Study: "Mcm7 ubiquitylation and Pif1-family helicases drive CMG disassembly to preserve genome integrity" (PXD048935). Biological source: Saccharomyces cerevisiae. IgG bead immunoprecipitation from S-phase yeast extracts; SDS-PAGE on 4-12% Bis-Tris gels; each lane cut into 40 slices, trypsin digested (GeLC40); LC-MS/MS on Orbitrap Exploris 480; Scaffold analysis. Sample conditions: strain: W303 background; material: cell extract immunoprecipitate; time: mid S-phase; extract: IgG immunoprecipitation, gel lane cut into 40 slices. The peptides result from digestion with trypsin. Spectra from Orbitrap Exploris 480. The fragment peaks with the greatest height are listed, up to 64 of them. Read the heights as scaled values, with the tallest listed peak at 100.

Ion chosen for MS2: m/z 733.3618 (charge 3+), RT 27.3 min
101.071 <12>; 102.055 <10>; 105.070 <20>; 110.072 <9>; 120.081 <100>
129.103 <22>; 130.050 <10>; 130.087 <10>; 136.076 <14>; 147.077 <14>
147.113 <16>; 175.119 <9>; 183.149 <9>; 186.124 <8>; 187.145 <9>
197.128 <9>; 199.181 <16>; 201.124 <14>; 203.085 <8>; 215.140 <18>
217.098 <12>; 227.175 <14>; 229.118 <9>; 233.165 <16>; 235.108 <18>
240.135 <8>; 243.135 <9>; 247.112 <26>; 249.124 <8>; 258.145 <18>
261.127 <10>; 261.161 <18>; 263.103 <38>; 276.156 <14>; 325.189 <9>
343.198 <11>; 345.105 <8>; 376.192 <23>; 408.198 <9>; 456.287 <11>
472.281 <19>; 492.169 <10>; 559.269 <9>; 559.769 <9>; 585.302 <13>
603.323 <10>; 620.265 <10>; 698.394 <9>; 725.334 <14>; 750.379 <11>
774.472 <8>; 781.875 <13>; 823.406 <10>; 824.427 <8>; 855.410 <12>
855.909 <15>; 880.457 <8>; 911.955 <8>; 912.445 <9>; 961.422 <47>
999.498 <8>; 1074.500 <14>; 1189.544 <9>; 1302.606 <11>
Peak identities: 147.113 -> y1, 276.156 -> y2, 961.422 -> y8, 1074.500 -> y9, 1189.544 -> y10, 1302.606 -> y11, 725.334 -> y12²⁺, 781.875 -> y13²⁺, 855.410 -> y14²⁺, 911.955 -> y15²⁺, 263.103 -> b2, 376.192 -> b3, 129.103 -> y1-H2O, 130.087 -> y1-NH3, 258.145 -> y2-H2O, 823.406 -> y14-CH4SO²⁺, 235.108 -> a2, 408.198 -> FLM(ox) internal, 102.055 -> immonium E, 120.081 -> immonium F, 855.909 -> y14²⁺ isotope
Peptide call: FDILFLM(ox)LDIPSRDDDEK
Posterior probability: 99%
Mods: oxidation on M7
Formula: C98H152N22O33S
Calculated monoisotopic mass: 2197.0613 Da
Error: +1.0 ppm
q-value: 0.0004